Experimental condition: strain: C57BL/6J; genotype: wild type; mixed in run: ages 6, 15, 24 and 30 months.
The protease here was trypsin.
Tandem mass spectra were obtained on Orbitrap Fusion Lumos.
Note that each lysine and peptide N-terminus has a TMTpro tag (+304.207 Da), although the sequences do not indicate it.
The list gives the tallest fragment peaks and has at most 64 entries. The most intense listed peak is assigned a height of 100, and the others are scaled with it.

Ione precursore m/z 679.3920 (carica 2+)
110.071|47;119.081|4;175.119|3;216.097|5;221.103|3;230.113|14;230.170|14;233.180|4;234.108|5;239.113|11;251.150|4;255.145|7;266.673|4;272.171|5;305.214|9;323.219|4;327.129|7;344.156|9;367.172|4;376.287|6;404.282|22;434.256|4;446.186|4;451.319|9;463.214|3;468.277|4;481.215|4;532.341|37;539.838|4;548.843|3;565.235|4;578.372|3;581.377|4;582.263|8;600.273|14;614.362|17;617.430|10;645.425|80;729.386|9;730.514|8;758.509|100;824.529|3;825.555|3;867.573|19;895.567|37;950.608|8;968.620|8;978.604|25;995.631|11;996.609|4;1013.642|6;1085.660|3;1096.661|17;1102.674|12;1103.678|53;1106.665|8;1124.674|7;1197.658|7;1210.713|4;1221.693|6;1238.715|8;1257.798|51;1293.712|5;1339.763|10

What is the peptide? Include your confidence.
VQLLHTQNT [confident, 99%]

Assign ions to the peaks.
{"758.509": "b4", "645.425": "b3", "110.071": "H immonium", "532.341": "b2", "895.567": "b5", "978.604": "b6-18", "404.282": "b1", "867.573": "a5", "600.273": "y5", "230.113": "int TQ", "239.113": "int HT", "617.430": "a3", "305.214": "tag ion", "344.156": "y3-18", "1238.715": "b8", "1106.665": "b7-18", "730.514": "a4", "582.263": "y5-18", "968.620": "a6", "1124.674": "b7", "376.287": "a1", "1221.693": "b8-17", "234.108": "y2", "216.097": "y2-18", "481.215": "int HTQN", "996.609": "b6", "446.186": "y4-17", "367.172": "int HTQ", "251.150": "int LH", "221.103": "int HT-18", "463.214": "y4"}

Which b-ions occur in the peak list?
b1, b2, b3, b4, b5, b6, b7 and b8.